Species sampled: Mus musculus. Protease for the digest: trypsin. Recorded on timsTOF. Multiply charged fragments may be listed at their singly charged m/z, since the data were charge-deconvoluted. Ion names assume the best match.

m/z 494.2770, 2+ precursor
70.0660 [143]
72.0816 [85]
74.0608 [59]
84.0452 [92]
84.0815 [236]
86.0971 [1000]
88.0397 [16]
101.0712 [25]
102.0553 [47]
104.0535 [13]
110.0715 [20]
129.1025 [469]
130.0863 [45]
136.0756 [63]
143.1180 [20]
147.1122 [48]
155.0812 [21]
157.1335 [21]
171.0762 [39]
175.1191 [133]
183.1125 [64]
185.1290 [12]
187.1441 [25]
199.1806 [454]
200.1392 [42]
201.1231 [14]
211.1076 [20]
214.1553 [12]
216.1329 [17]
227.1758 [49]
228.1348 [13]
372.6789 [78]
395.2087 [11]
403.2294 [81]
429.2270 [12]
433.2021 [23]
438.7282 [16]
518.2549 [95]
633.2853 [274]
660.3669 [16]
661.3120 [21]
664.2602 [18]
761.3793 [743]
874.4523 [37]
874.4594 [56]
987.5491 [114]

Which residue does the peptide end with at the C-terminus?
Arginine (R)

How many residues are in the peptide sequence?
It contains 8 residues.

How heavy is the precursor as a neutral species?
Using (m/z − 1.00728) × 2, the mass is 986.539 Da.

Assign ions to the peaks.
{"175.1191": "y1+", "403.2294": "y3+", "518.2549": "y4+", "633.2853": "y5+", "761.3793": "y6+", "874.4594": "y7+", "227.1758": "b2+", "372.6789": "y6-NH3++", "429.2270": "y7-NH3++", "199.1806": "a2+", "987.5491": "precursor+", "72.0816": "immonium V", "84.0452": "immonium E-H2O", "84.0815": "immonium K-NH3", "86.0971": "immonium L/I", "88.0397": "immonium D", "102.0553": "immonium E"}

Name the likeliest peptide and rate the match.
LIKDDVER (0.99)

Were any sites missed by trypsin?
The chain stayed uncut after K3, which makes 1.

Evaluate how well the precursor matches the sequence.
Computed m/z 494.2771, giving -0.2 ppm error.

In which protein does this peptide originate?
Pyridoxal-dependent decarboxylase domain-containing protein 1 (Pdxdc1, Q99K01), residues 224 to 231.

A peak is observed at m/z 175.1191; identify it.
m/z 175.1191, ion y1+, the last residue (R), charge 1+.